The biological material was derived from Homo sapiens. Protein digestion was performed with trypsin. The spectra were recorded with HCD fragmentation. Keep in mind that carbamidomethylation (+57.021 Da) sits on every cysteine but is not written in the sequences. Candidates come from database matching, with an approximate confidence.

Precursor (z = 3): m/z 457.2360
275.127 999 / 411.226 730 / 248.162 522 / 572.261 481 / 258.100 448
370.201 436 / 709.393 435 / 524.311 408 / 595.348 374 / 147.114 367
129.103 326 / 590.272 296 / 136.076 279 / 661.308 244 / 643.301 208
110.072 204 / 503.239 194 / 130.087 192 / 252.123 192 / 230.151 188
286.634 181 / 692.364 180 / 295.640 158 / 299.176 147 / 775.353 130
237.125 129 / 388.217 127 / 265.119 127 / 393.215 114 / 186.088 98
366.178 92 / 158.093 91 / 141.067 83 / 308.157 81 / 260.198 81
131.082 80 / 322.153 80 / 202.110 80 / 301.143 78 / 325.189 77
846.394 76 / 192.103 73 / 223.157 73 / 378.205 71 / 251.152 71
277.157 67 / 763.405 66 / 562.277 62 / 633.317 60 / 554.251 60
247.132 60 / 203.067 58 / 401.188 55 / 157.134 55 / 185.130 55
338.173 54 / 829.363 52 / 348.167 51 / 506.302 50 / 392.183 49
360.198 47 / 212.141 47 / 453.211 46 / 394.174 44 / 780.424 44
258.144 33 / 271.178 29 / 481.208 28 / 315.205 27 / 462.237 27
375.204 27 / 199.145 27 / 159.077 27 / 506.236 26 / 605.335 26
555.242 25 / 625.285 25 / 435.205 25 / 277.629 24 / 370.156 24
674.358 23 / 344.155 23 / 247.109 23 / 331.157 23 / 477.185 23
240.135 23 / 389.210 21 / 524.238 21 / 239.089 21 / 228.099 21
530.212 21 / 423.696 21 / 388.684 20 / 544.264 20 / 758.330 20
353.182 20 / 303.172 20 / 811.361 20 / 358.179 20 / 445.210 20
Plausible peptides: {"HHIDSANALYTK": "secure, 99%"}
Chemical formula: C60H92N18O19 | Matched intensity: 81% | Backbone bonds with an ion: 9 of 11 | From protein: Ankyrin repeat domain-containing protein 27 (ANKRD27, Q96NW4) | Protein positions: 173-184 | Precursor neutral mass: 1368.686 Da | Residues the ladder does not order: I3-D4
Assignments: b2+ at 275.127, y3+ at 411.226, y2+ at 248.162, b5-H2O+ at 572.261, b3-H2O+ at 370.201, y6+ at 709.393, y4+ at 524.311, y5+ at 595.348, y1+ at 147.114, y1-H2O+ at 129.103, b5+ at 590.272, imm. Y at 136.076, b6+ at 661.308, b6-H2O+ at 643.301, imm. H at 110.072, b4+ at 503.239, y1-NH3+ at 130.087, b4++ at 252.123, y2-H2O+ at 230.151, b5-H2O++ at 286.634, y6-NH3+ at 692.364, b5++ at 295.640, b7+ at 775.353, internal YT-CO at 237.125, internal YT at 265.119, y3-H2O+ at 393.215, internal AN at 186.088, internal HID at 366.178, internal AN-CO at 158.093, internal SA-H2O at 141.067, internal SA-CO at 131.082, b6-H2O++ at 322.153, b8+ at 846.394, internal HI-CO at 223.157, internal LYT at 378.205, internal HI at 251.152, internal LY at 277.157, y7-NH3+ at 763.405, a5+ at 562.277, a6+ at 633.317, a2+ at 247.132, internal DS at 203.067, internal AL-CO at 157.134, internal AL at 185.130, b8-NH3+ at 829.363, y4-H2O+ at 506.302, internal HIDS at 453.211, y7+ at 780.424, internal NALY at 462.237, internal SA at 159.077, internal YT-H2O at 247.109, b6++ at 331.157, b8++ at 423.696, b7-NH3+ at 758.330